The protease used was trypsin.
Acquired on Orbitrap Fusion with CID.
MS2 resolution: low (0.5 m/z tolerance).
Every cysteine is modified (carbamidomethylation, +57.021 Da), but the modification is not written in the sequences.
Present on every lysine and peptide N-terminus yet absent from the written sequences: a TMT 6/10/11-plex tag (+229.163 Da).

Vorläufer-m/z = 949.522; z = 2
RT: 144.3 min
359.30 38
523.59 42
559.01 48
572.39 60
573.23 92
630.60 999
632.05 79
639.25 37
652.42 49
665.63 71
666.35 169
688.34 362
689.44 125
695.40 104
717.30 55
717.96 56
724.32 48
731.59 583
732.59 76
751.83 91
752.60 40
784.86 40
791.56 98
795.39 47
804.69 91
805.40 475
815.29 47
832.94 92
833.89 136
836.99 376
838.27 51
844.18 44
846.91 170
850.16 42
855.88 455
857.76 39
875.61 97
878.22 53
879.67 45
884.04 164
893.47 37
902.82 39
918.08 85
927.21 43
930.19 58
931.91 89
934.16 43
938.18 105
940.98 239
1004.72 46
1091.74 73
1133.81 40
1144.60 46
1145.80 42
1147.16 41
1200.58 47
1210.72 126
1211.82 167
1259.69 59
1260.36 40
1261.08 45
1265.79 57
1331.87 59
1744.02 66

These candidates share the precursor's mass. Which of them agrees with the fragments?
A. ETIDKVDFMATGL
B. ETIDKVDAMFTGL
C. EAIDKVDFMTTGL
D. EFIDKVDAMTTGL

B = ETIDKVDAMFTGL. Matched b and y ions per candidate: 11 for A, 13 for B, 4 for C and 5 for D.

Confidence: confident
Ions assigned:
630.60,b7++
731.59,b9++
805.40,b10++
855.88,b11++
688.34,b4
666.35,b8++
884.04,b12++
1210.72,y9
689.44,b4 isotope
573.23,b3
1259.69,b7
1144.60,b6
359.30,b1
639.25,y6